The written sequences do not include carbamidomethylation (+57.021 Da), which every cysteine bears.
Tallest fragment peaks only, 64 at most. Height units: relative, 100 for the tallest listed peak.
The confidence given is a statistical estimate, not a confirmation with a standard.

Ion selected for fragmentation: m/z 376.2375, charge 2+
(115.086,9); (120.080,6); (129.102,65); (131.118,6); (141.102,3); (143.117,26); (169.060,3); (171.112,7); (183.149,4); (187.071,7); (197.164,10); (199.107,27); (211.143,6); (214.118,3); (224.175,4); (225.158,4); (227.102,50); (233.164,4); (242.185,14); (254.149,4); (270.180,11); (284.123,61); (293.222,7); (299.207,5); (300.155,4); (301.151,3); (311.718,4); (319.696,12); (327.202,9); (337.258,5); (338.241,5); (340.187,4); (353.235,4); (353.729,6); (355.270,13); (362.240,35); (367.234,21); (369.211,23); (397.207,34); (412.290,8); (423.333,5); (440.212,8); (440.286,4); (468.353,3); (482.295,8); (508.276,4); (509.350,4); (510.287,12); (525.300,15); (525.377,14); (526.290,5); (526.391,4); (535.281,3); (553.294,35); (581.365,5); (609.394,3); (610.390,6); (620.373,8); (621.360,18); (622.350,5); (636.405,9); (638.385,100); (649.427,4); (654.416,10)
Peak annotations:
y4: 440.286
y6: 638.385
y6 2+: 319.696
b2: 211.143
y1-H2O: 129.102
y6-H2O: 620.373
y6-NH3: 621.360
a2: 183.149
precursor-H2O 2+: 367.234
Likeliest peptide: IPTPVPK
Match confidence: 65%
Could also be: other - 35%
Neutral mass: 750.460 Da

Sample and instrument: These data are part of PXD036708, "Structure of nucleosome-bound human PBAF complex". Organism: Homo sapiens. Sample conditions: strain: Expi293F; material: purified recombinant PBAF complex bound to acetylated nucleosome; treatment: DSS cross-linking with ADP-BeF3. Protease used: trypsin. Fragment spectra were generated by HCD and measured on Q Exactive.